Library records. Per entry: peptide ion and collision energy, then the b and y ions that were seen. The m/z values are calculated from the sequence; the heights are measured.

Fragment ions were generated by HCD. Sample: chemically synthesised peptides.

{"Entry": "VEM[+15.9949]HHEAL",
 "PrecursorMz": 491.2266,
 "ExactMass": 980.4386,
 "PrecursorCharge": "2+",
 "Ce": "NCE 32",
 "peakList": {"132.102": [49, "y1"], "203.139": [37, "y2"], "229.118": [74, "b2"], "303.653": [3, "y5++"], "325.639": [24, "b5++"], "376.154": [56, "b3"], "377.171": [18, "y6++"], "390.161": [100, "b6++"], "425.679": [72, "b7++"], "441.692": [28, "y7++"], "469.241": [59, "y4"], "513.213": [12, "b4"], "606.299": [39, "y5"], "650.271": [39, "b5"], "753.335": [47, "y6"], "779.314": [26, "b6"], "850.351": [17, "b7"], "882.377": [47, "y7"]}}

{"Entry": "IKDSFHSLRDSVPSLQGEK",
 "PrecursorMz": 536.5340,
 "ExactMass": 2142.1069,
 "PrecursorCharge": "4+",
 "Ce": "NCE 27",
 "peakList": {"147.113": [13, "y1"], "231.121": [4, "y4++"], "242.186": [6, "b2"], "333.177": [11, "y3"], "364.690": [9, "b6++"], "379.706": [100, "y7++"], "429.554": [15, "b11+++"], "461.235": [19, "y4"], "462.577": [34, "b12+++"], "518.274": [19, "y14+++"], "523.939": [9, "b14+++"], "574.320": [15, "y5"], "596.308": [5, "y16+++"], "600.312": [5, "b10++"], "623.327": [9, "b17+++"], "634.650": [67, "y17+++"], "643.828": [22, "b11++"], "661.352": [30, "y6"], "664.862": [6, "y12++"], "666.341": [5, "b18+++"], "677.348": [72, "y18+++"], "693.362": [73, "b12++"], "708.378": [25, "y13++"], "758.404": [56, "y7"], "776.908": [15, "y14++"], "785.405": [23, "b14++"]}}

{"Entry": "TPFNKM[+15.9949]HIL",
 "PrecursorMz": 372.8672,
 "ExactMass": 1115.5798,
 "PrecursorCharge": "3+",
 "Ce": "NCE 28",
 "peakList": {"132.102": [40, "y1"], "199.108": [14, "b2"], "245.186": [31, "y2"], "329.191": [3, "y5++"], "346.176": [4, "b3"], "382.245": [17, "y3"], "436.708": [12, "b7++"], "459.747": [50, "y7++"], "508.273": [100, "y8++"], "529.280": [12, "y4"], "657.375": [14, "y5"], "872.408": [3, "b7"], "918.487": [19, "y7"]}}

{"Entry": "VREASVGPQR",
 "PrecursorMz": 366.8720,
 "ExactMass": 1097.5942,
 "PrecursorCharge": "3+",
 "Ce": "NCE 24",
 "peakList": {"175.119": [9, "y1"], "193.113": [1, "b3++"], "200.619": [28, "y3++"], "228.632": [1, "b4++"], "229.130": [25, "y4++"], "256.177": [1, "b2"], "272.148": [3, "b5++"], "278.664": [3, "y5++"], "303.178": [14, "y2"], "321.682": [1, "b6++"], "385.219": [3, "b3"], "400.230": [48, "y3"], "422.220": [1, "y8++"], "456.257": [9, "b4"], "457.252": [100, "y4"], "500.270": [1, "y9++"], "543.289": [72, "b5"], "556.320": [9, "y5"], "642.357": [12, "b6"], "643.352": [5, "y6"], "699.378": [6, "b7"]}}

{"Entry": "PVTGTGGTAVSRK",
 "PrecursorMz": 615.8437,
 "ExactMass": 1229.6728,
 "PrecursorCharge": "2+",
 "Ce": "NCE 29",
 "peakList": {"197.128": [56, "b2"], "298.176": [17, "b3"], "456.245": [18, "b5"], "517.783": [91, "y11++"], "542.791": [8, "b12++"], "567.317": [21, "y12++"], "718.421": [12, "y7"], "775.442": [37, "y8"], "876.490": [11, "y9"], "933.511": [32, "y10"], "1034.559": [100, "y11"]}}

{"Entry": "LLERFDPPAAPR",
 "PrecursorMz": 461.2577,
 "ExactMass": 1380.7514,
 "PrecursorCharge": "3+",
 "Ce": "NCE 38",
 "peakList": {"175.119": [15, "y1"], "227.175": [9, "b2"], "256.153": [23, "y5++"], "272.172": [14, "y2"], "304.679": [9, "y6++"], "343.209": [15, "y3"], "356.218": [1, "b3"], "414.246": [50, "y4"], "511.299": [92, "y5"], "513.778": [2, "y9++"], "578.299": [11, "y10++"], "608.352": [100, "y6"], "634.841": [9, "y11++"], "659.388": [4, "b5"], "774.414": [67, "b6"], "871.467": [5, "b7"]}}

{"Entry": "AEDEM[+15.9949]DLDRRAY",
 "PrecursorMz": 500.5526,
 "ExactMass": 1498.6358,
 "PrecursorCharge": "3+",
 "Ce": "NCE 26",
 "peakList": {"182.081": [7, "y1"], "201.087": [14, "b2"], "283.164": [1, "y4++"], "316.114": [2, "b3"], "340.677": [1, "y5++"], "397.219": [4, "y6++"], "409.219": [1, "y3"], "445.157": [1, "b4"], "454.733": [2, "y7++"], "528.251": [4, "y8++"], "565.320": [2, "y4"], "592.772": [11, "y9++"], "624.270": [1, "b10++"], "650.285": [100, "y10++"], "714.807": [23, "y11++"]}}

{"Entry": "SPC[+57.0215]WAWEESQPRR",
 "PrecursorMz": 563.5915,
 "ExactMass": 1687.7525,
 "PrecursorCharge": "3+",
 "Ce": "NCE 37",
 "peakList": {"175.119": [41, "y1"], "185.092": [22, "b2"], "214.640": [2, "y3++"], "322.185": [22, "y5++"], "345.123": [21, "b3"], "386.707": [22, "y6++"], "428.273": [9, "y3"], "451.228": [18, "y7++"], "531.202": [2, "b4"], "544.268": [52, "y8++"], "556.331": [2, "y4"], "579.786": [100, "y9++"], "602.239": [2, "b5"], "643.363": [9, "y5"], "672.826": [97, "y10++"], "752.841": [97, "y11++"], "772.406": [7, "y6"], "801.368": [7, "y12++"], "901.449": [8, "y7"], "1087.528": [5, "y8"], "1158.565": [3, "y9"]}}

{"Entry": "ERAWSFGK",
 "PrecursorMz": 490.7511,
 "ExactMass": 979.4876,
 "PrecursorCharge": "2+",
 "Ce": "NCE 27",
 "peakList": {"147.113": [53, "y1"], "204.134": [100, "y2"], "286.151": [9, "b2"], "315.653": [2, "b5++"], "351.203": [29, "y3"], "357.188": [5, "b3"], "389.188": [1, "b6++"], "426.230": [89, "y7++"], "438.235": [26, "y4"], "543.267": [20, "b4"], "624.314": [6, "y5"], "630.299": [43, "b5"], "695.351": [14, "y6"], "777.368": [64, "b6"], "834.389": [69, "b7"]}}

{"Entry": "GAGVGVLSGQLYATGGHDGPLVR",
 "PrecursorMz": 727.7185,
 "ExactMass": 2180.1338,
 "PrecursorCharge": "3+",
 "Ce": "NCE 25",
 "peakList": {"129.066": [3, "b2"], "175.119": [7, "y1"], "186.087": [20, "b3"], "274.187": [1, "y2"], "285.156": [30, "b4"], "342.177": [17, "b5"], "397.219": [1, "y7++"], "425.730": [1, "y8++"], "441.246": [21, "b6"], "454.241": [1, "y9++"], "484.324": [2, "y4"], "504.765": [3, "y10++"], "540.283": [3, "y11++"], "541.346": [13, "y5"], "554.330": [10, "b7"], "621.815": [7, "y12++"], "641.362": [6, "b8"], "656.373": [4, "y6"], "678.357": [7, "y13++"], "698.383": [1, "b9"], "742.386": [6, "y14++"], "770.897": [41, "y15++"], "793.432": [2, "y7"], "814.413": [82, "y16++"], "826.442": [1, "b10"], "850.453": [3, "y8"], "870.955": [100, "y17++"], "907.474": [8, "y9"], "920.489": [21, "y18++"], "939.526": [1, "b11"], "949.000": [100, "y19++"], "1008.522": [7, "y10"], "1027.045": [3, "y21++"], "1079.559": [9, "y11"], "1242.623": [8, "y12"], "1355.707": [2, "y13"], "1540.787": [1, "y15"]}}

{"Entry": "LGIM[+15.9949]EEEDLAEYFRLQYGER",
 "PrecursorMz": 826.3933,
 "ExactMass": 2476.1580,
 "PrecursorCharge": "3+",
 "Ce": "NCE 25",
 "peakList": {"171.113": [6, "b2"], "175.119": [7, "y1"], "284.197": [18, "b3"], "431.232": [24, "b4"], "560.275": [6, "b5"], "616.315": [9, "y9++"], "680.836": [8, "y10++"], "689.317": [5, "b6"], "716.354": [18, "y11++"], "772.896": [25, "y12++"], "830.410": [26, "y13++"], "894.931": [54, "y14++"], "933.387": [4, "b8"], "959.453": [54, "y15++"], "1023.974": [100, "y16++"], "1097.491": [83, "y17++"], "1154.034": [6, "y18++"], "1182.544": [20, "y19++"]}}

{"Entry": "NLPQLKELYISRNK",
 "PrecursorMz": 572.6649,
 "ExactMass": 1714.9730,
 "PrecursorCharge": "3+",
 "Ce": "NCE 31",
 "peakList": {"147.113": [3, "y1"], "209.132": [1, "y3++"], "228.134": [16, "b2"], "252.648": [1, "y4++"], "261.156": [1, "y2"], "309.190": [2, "y5++"], "325.187": [1, "b3"], "390.722": [2, "y6++"], "412.237": [1, "b7++"], "417.257": [1, "y3"], "447.264": [2, "y7++"], "453.246": [1, "b4"], "468.779": [1, "b8++"], "504.289": [11, "y4"], "511.785": [1, "y8++"], "566.330": [1, "b5"], "575.833": [2, "y9++"], "617.373": [9, "y5"], "632.375": [6, "y10++"], "696.404": [5, "y11++"], "728.420": [1, "b12++"], "744.930": [100, "y12++"], "780.436": [7, "y6"], "785.441": [1, "b13++"], "801.472": [1, "y13++"], "823.467": [1, "b7"], "893.520": [3, "y7"], "936.551": [1, "b8"], "1022.563": [4, "y8"], "1099.615": [1, "b9"], "1150.658": [2, "y9"], "1263.742": [3, "y10"]}}

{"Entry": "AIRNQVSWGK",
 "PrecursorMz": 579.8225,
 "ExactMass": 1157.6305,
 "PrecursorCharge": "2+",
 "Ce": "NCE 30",
 "peakList": {"147.113": [51, "y1"], "204.134": [100, "y2"], "341.230": [13, "b3"], "390.214": [48, "y3"], "455.272": [4, "b4"], "477.246": [50, "y4"], "583.331": [14, "b5"], "682.399": [48, "b6"], "769.432": [81, "b7"], "818.416": [5, "y7"], "955.511": [69, "b8"], "974.517": [6, "y8"], "1012.532": [46, "b9"]}}

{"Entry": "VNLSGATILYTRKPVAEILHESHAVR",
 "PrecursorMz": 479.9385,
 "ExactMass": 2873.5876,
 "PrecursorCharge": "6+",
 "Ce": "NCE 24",
 "peakList": {"175.119": [6, "y1"], "214.119": [66, "b2"], "274.187": [6, "y2"], "285.161": [12, "y5++"], "327.203": [10, "b3"], "345.224": [11, "y3"], "349.683": [10, "y6++"], "418.212": [24, "y7++"], "421.226": [5, "y11+++"], "454.249": [9, "y12+++"], "471.256": [15, "b5"], "474.754": [20, "y8++"], "482.283": [13, "y4"], "486.600": [23, "y13+++"], "531.296": [90, "y9++"], "542.293": [14, "b6"], "569.315": [17, "y5"], "595.817": [10, "y10++"], "615.015": [25, "y16+++"], "631.336": [26, "y11++"], "643.341": [14, "b7"], "669.369": [95, "y17+++"], "698.358": [11, "y6"], "707.064": [100, "y18+++"], "729.397": [15, "y13++"], "744.759": [27, "y19+++"], "778.441": [19, "y20+++"], "802.120": [9, "y21+++"]}}